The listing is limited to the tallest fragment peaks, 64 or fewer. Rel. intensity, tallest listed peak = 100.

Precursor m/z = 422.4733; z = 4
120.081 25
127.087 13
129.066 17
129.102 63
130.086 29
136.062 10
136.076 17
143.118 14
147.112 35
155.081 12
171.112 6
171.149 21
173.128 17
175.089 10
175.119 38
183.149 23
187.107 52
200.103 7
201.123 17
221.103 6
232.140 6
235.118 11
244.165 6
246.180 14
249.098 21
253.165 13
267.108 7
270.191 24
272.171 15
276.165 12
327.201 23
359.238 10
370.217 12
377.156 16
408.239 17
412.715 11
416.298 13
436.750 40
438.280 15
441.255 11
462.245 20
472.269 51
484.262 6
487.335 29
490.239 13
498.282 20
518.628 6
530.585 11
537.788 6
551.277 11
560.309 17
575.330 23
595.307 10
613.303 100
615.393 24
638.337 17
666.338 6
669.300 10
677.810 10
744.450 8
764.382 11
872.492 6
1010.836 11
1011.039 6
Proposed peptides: {"ARAAAGDMAGAEQALRK": "99%"}
Mass error: +0.6 ppm | Bonds covered: 11 of 16 | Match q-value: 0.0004 | Protein's organism: Caulobacter vibrioides | Order taken from the database: A1-A4, A11-E12, L15-R16
Peak labels:
  613.30 b7
  129.10 y1-18
  472.27 y9^2
  436.75 y8^2
  147.11 y1
  487.34 y4
  130.09 y1-17
  615.39 y5
  498.28 b6
  408.24 y7^2
  416.30 y3
  370.22 b4
  441.26 b5
  595.31 y11^2
  200.10 internal-AAG
  537.79 y10^2
  872.49 y8

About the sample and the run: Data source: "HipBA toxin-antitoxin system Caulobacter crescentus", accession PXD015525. Organism: Caulobacter vibrioides NA1000. Sample details: strain: NA1000; material: cells; genotype: wild type; time: exponential phase; medium: PYE; extract: SCX fraction, IMAC phosphopeptide enrichment. Protease for the digest: trypsin. Instrument: Q Exactive (fragmentation by HCD).